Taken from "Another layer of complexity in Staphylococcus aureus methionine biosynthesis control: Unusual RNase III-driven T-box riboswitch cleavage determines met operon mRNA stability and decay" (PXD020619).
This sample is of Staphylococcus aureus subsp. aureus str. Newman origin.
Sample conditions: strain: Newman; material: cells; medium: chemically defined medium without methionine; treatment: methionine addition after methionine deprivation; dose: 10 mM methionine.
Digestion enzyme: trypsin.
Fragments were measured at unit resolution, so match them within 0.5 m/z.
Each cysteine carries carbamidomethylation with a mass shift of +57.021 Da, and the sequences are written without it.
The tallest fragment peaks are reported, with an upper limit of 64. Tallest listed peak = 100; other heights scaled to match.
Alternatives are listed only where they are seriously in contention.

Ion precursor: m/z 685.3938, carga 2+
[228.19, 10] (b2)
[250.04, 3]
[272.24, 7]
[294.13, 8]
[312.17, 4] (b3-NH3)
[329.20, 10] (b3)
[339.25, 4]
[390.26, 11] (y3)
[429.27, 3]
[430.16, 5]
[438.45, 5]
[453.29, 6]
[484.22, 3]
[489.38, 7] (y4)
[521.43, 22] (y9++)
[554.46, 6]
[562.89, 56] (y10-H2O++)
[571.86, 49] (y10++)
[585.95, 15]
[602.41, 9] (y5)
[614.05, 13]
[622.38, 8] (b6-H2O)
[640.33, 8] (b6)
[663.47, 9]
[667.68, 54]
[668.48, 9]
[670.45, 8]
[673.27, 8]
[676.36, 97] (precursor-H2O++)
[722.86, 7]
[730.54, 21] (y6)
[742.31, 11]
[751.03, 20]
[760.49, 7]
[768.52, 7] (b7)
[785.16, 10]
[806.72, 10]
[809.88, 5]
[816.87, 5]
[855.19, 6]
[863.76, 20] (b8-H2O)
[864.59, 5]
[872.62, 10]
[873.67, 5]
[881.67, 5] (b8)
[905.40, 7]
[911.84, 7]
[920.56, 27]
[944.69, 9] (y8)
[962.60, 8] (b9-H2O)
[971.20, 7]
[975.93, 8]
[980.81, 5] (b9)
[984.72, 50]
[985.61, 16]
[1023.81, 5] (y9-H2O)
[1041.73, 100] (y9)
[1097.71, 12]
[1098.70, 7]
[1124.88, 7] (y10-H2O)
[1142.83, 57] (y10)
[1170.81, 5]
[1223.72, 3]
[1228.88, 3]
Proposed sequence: VQTPTIQLVNTR
Certainty: 99%
Modifications: none | Molecular formula: C59H104N18O19 | Explained intensity: 56% | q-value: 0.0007 | From protein: DNA topoisomerase 3 (topB, Q99S17) | Measured neutral mass: 1368.773 Da | Residues the ladder does not order: V1-Q2, T5-I6, N10-R12